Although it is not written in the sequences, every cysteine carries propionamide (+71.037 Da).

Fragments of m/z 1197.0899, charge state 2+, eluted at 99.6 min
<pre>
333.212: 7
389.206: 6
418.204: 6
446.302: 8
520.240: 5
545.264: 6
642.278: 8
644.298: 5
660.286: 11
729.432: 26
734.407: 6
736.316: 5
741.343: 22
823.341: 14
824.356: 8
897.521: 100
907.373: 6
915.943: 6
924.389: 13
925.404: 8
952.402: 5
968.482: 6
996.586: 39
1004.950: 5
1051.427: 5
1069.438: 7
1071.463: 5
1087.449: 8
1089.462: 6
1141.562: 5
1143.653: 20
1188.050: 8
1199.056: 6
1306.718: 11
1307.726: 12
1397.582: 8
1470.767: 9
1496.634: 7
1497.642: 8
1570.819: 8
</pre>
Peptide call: STDLQDYTYYFVPAPWLSVK, 0.99
PTMs: none
Elemental formula: C115H161N23O33
Calculated monoisotopic mass: 2392.1627 Da
Precursor error: +1.1 ppm
Matched intensity: 73%
Specificity: one end was not made by the enzyme
Stretches of unproven order: S1-Q5, P13-A14, P15-W16, S18-K20
Annotated peaks: 333.212 is y3; 446.302 is y4; 520.240 is int. LQDY; 545.264 is b5; 642.278 is b6-H2O; 660.286 is b6; 729.432 is y6; 823.341 is b7; 897.521 is y8; 907.373 is b8-NH3; 915.943 is y15-H2O^2; 924.389 is b8; 996.586 is y9; 1069.438 is b9-H2O; 1087.449 is b9; 1143.653 is y10; 1306.718 is y11; 1307.726 is y11 isotope; 1397.582 is b11; 1496.634 is b12; 1497.642 is b12 isotope; 1570.819 is y13

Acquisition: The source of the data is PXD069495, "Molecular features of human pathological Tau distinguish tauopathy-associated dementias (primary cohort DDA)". The analysed material came from Homo sapiens. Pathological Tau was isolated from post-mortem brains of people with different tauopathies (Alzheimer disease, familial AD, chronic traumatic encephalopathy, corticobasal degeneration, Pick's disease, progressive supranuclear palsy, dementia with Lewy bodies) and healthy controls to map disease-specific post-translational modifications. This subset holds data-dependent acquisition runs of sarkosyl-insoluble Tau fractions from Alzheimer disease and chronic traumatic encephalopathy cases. Digested with trypsin. Instrument used: timsTOF Pro.